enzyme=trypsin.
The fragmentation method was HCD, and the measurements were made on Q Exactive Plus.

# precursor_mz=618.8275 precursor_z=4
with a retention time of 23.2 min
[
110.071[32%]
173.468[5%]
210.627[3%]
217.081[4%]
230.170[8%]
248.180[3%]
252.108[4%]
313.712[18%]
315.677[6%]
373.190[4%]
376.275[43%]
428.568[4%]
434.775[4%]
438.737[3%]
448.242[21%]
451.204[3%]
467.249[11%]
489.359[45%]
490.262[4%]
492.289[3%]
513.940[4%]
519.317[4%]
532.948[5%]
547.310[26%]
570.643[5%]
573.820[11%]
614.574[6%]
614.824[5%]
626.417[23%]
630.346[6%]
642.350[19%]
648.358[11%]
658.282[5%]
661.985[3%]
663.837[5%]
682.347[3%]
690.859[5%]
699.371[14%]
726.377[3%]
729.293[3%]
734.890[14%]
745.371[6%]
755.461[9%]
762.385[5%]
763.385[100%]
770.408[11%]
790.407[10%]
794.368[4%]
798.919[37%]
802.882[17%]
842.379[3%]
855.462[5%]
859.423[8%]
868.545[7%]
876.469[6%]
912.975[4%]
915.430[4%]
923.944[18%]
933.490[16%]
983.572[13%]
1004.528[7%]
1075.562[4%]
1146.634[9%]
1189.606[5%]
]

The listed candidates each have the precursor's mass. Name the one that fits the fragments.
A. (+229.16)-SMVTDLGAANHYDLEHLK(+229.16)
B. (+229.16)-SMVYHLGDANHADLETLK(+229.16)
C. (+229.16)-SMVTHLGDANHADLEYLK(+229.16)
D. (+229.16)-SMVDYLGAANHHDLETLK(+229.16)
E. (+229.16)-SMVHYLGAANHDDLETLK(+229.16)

Answer: A
Matched b and y ion counts: 38 for A, 6 for B, 7 for C, 6 for D and 6 for E.

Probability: 99%
Fragment annotation: 110.071 -> Imm-H | 217.081 -> int. TD | 230.170 -> intact tag | 252.108 -> int. NH | 313.712 -> y3++ | 376.275 -> y1+ | 428.568 -> y8+++ | 434.775 -> y5++ | 448.242 -> b2+ | 489.359 -> y2+ | 490.262 -> y10+++ | 492.289 -> y6++ | 513.940 -> y11+++ | 519.317 -> a3+ | 532.948 -> y12+++ | 547.310 -> b3+ | 570.643 -> y13+++ | 573.820 -> y7++ | 614.574 -> p-NH3++++ | 614.824 -> p-NH3++++ M+1 | 626.417 -> y3+ | 630.346 -> b4-H2O+ | 642.350 -> y8++ | 648.358 -> b4+ | 661.985 -> b16+++ | 663.837 -> b11++ | 690.859 -> y9-NH3++ | 699.371 -> y9++ | 726.377 -> y10-NH3++ | 734.890 -> y10++ | 745.371 -> b12++ | 755.461 -> y4+ | 763.385 -> b5+ | 770.408 -> y11++ | 790.407 -> y12-NH3++ | 794.368 -> b13-NH3++ | 798.919 -> y12++ | 802.882 -> b13++ | 855.462 -> y13++ | 859.423 -> b14++ | 868.545 -> y5+ | 876.469 -> b6+ | 912.975 -> y14++ | 915.430 -> b15-NH3++ | 923.944 -> b15++ | 933.490 -> b7+ | 983.572 -> y6+ | 1004.528 -> b8+ | 1075.562 -> b9+ | 1146.634 -> y7+ | 1189.606 -> b10+